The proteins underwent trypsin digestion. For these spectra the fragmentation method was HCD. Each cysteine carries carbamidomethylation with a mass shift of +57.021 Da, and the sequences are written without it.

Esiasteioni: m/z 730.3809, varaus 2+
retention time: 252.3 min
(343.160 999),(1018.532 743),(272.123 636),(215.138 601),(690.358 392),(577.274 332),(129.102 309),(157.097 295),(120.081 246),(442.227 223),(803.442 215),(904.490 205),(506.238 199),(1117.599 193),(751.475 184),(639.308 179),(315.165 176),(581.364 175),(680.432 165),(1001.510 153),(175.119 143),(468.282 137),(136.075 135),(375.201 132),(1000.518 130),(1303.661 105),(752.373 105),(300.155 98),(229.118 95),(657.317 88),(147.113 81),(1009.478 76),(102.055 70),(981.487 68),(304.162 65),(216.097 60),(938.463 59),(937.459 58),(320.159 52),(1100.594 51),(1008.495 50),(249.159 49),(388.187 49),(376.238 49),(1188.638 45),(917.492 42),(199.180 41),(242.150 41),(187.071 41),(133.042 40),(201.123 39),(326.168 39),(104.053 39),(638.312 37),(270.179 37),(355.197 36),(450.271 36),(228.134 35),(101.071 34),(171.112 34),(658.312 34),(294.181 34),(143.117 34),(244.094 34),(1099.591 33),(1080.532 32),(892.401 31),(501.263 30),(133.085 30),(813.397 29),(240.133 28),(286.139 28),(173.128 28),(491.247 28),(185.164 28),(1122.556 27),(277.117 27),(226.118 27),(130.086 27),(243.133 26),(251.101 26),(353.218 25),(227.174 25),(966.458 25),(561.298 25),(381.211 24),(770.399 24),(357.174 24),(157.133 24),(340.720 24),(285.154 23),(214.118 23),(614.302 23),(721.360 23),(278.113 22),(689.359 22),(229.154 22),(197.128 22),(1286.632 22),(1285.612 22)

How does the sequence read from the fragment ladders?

With a charge of 2+, the precursor at m/z 730.3809 amounts to 1458.747 Da as a neutral molecule.

Starting from water plus a proton (19.018), the y series reads from the C-terminus:
y1 175.119: +156.101 = R
y2 304.162: +129.043 = E
y3 375.201: +71.039 = A
y4 506.238: +131.037 = M
y5 577.274: +71.036 = A
y6 690.358: +113.084 = L/I
y7 803.442: +113.084 = L/I
y8 904.490: +101.048 = T
y9 1018.532: +114.042 = N
y10 1117.599: +99.067 = V
y11 1188.638: +71.039 = A
y12 1303.661: +115.023 = D
Subtract the last y ion from the whole peptide (MH+): 156.09 = a gap consistent with R, or G + V

b series, reading in from the N-terminus, initial value a proton (1.007):
b ion 157.097: +156.090 = a gap consistent with R, or G + V
b ion 272.123: +115.026 = D
b ion 343.160: +71.037 = A
b ion 442.227: +99.067 = V
b ion 657.317: +215.090 = a gap consistent with N + T, or Q + S
b ion 770.399: +113.082 = L/I

The steps fix [gap 156.090]DAVNTLLAMAER, where a mass stands for residues that they leave open. Leu and Ile weigh the same, so both are written L.

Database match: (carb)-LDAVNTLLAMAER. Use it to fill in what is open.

156.090 Da is (carb)-L, whose residues add up to 156.090.
Its calculated mass is 1458.750 Da, and the precursor gives 1458.747.

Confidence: high
Peak annotations: 175.12 = y1 | 304.16 = y2 | 375.20 = y3 | 506.24 = y4 | 577.27 = y5 | 690.36 = y6 | 803.44 = y7 | 904.49 = y8 | 1018.53 = y9 | 1117.60 = y10 | 1188.64 = y11 | 1303.66 = y12 | 157.10 = b1 | 272.12 = b2 | 343.16 = b3 | 442.23 = b4 | 657.32 = b6 | 770.40 = b7 | 1000.52 = y9-H2O | 1001.51 = y9-NH3 | 1099.59 = y10-H2O | 1286.63 = y12-NH3 | 639.31 = b6-H2O | 129.10 = a1 | 315.17 = a3 | 143.12 = internal-AV-CO | 171.11 = internal-AV | 187.07 = internal-DA | 197.13 = internal-TL-H2O | 199.18 = internal-LL-CO | 214.12 = internal-VN | 215.14 = internal-TL | 216.10 = internal-NT | 227.17 = internal-LL | 285.15 = internal-AVN | 286.14 = internal-DAV | 102.06 = imm. E | 104.05 = imm. M